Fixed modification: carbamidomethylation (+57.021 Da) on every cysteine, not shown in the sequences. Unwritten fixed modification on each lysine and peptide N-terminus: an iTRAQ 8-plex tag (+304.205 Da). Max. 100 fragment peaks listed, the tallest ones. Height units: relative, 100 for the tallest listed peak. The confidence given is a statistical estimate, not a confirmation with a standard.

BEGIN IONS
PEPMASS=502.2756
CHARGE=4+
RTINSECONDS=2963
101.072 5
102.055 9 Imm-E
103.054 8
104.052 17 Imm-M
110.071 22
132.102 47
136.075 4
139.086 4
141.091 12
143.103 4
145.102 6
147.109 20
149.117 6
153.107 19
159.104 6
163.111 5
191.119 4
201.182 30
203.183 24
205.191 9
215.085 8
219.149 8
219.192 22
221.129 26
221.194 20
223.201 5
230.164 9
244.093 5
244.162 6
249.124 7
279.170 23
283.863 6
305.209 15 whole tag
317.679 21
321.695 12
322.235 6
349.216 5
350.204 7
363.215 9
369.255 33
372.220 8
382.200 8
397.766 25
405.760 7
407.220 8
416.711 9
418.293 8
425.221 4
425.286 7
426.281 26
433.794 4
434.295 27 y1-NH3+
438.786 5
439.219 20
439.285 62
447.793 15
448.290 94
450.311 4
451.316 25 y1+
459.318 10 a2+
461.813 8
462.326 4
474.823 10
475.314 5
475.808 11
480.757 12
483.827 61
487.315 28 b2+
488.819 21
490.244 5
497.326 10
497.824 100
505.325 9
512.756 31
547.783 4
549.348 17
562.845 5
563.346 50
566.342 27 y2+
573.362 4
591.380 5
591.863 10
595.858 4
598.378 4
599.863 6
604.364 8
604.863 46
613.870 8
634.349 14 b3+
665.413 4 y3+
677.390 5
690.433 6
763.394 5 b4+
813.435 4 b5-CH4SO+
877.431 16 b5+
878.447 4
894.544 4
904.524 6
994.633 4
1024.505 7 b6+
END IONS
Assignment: T(-18.01)VM(+15.99)ENFVAFVDK - 40%
Neutral mass: 2005.073 Da

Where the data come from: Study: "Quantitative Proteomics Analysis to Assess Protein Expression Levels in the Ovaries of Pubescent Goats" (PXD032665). The sample is from Capra hircus. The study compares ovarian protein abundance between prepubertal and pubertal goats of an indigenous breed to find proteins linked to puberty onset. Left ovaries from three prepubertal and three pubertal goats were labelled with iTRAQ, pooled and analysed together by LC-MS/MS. Experimental condition: strain: Anhui white goat; material: ovary; itraq mix: prepubertal and pubertal ovaries. Protease for the digest: trypsin. Spectra were acquired on Q Exactive HF.